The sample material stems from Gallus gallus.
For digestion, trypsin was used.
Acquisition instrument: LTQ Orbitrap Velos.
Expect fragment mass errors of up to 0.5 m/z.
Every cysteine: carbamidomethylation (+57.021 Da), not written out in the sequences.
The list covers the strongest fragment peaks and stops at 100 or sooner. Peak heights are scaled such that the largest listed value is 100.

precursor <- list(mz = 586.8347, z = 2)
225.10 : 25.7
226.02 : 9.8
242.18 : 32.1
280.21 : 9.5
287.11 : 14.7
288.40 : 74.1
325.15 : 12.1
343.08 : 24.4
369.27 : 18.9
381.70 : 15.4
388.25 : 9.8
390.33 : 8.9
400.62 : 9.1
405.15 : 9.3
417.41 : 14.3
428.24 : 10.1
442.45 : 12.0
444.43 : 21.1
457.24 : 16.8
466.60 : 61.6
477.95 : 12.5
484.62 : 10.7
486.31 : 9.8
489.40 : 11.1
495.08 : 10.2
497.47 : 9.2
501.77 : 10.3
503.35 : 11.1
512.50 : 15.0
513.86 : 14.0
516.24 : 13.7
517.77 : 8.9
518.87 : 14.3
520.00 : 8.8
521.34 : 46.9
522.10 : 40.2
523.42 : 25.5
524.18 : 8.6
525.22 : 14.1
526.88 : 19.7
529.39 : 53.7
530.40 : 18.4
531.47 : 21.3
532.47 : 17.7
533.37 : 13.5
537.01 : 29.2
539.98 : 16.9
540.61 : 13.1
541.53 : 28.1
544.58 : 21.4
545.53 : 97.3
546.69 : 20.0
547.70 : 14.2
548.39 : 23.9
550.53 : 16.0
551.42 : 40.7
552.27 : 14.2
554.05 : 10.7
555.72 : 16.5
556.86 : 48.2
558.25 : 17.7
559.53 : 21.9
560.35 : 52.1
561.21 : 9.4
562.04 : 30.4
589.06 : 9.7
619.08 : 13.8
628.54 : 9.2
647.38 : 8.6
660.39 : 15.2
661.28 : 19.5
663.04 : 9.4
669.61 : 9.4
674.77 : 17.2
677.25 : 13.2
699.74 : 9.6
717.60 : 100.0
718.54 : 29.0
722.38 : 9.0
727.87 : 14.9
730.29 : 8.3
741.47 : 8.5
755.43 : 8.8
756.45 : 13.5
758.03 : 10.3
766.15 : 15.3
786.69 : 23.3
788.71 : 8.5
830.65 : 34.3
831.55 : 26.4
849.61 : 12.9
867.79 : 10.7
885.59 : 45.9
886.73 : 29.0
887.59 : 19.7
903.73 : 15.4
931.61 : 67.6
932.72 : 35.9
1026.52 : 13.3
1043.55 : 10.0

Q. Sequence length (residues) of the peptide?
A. 10 residues long.

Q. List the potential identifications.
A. LQTLGDKELR (99%)

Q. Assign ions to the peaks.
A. b2 = 242.18, y2 = 288.40, y3 = 417.41, y8 2+ = 466.60, y4 = 545.53, y4 isotope = 546.69, b6 = 628.54, y5 = 660.39, y6 = 717.60, y6 isotope = 718.54, b7 = 756.45, y7 = 830.65, b8 = 885.59, b8 isotope = 886.73, y8 = 931.61, y8 isotope = 932.72

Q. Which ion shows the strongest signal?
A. m/z 717.60: y6, the last 6 residues (GDKELR), charge 1+.

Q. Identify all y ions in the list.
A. y2, y3, y4, y5, y6, y7 and y8.

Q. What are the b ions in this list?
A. b2, b6, b7 and b8.

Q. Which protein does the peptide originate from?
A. Transforming growth factor-beta-induced protein ig-h3 (TGFBI, A0A8V0YG54), residues 467 to 476 (other genes whose proteins hold it: 1).